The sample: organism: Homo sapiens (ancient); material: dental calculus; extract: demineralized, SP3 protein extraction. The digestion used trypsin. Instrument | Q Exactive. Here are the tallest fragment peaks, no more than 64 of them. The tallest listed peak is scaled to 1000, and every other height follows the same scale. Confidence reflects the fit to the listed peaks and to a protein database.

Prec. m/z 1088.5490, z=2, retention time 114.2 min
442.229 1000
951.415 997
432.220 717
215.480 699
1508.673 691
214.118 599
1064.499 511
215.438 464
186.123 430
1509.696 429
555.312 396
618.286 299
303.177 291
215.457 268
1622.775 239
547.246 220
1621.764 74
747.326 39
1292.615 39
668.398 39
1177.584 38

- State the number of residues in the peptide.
  It contains 19 residues.

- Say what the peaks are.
  303.177	y(2) +QR
432.220	y(3) +E
547.246	y(4) +N[Deamidated]
618.286	y(5) +A
747.326	y(6) +E
951.415	y(8) +GF
1064.499	y(9) +L
1177.584	y(10) +I
1292.615	y(11) +D
1508.673	y(13) +SE
1621.764	y(14) +I
214.118	b(2) +NV
442.229	b(4) +LD
555.312	b(5) +I
668.398	b(6) +I
186.123	a(2)

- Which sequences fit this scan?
  NVLDIISEDILGFEAN[Deamidated]EQR
ID confidence: 0.98